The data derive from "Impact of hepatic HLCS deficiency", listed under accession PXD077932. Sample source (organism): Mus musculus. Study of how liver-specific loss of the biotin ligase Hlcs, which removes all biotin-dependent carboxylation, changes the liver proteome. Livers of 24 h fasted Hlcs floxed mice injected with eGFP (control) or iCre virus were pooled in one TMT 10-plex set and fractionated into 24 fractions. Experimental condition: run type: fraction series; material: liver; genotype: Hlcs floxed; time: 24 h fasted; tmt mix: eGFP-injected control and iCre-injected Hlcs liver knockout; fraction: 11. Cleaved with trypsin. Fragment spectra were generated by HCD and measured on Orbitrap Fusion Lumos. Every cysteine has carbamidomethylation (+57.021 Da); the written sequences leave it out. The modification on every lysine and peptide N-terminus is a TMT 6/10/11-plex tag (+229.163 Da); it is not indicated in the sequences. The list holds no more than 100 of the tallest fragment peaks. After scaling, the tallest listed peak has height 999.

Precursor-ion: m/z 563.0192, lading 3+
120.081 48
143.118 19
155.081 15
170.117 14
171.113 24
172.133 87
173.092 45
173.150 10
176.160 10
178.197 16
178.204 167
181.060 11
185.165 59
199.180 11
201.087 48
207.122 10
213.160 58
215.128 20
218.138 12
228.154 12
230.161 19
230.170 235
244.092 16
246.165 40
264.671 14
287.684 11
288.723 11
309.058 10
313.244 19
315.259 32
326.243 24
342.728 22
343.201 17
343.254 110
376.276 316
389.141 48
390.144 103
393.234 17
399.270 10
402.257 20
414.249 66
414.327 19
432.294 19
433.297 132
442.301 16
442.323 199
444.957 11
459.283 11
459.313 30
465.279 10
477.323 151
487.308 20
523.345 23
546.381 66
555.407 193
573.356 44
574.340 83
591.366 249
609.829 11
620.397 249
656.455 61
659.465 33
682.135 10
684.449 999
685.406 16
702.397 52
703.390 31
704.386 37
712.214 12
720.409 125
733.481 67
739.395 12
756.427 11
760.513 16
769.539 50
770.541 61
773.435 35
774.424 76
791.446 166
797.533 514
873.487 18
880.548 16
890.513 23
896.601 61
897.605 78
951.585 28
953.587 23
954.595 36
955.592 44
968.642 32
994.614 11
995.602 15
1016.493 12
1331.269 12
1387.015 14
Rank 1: LVIEIVAENTK
Posterior probability: 99%
Modifications: only the fixed ones
Elemental formula: C71[13C]8H137N15[15N]2O22
Intensity explained: 67%
Bonds covered: 10 of 10
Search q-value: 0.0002
Source protein: Immunity-related GTPase family M protein 3 (Igtp, Q9DCE9)
Location: 396-406
Species: Mus musculus
Precursor neutral mass: 1686.036 Da
Order not fixed by the main ion series: none
Annotation: 143.118 internal-VA-CO | 171.113 internal-VA | 173.092 internal-AE-CO | 185.165 internal-VI-CO | 201.087 internal-AE | 213.160 internal-VI | 230.161 y2-H2O++ | 230.170 cleaved tag | 244.092 internal-EN | 315.259 a1 | 343.254 b1 | 376.276 y1 | 414.327 a2 | 442.323 b2 | 459.313 y2-H2O | 477.323 y2 | 555.407 b3 | 573.356 y3-H2O | 574.340 y3-NH3 | 591.366 y3 | 656.455 a4 | 684.449 b4 | 702.397 y4-H2O | 720.409 y4 | 769.539 a5 | 773.435 y5-H2O | 774.424 y5-NH3 | 791.446 y5 | 797.533 b5 | 873.487 y6-NH3 | 890.513 y6 | 896.601 b6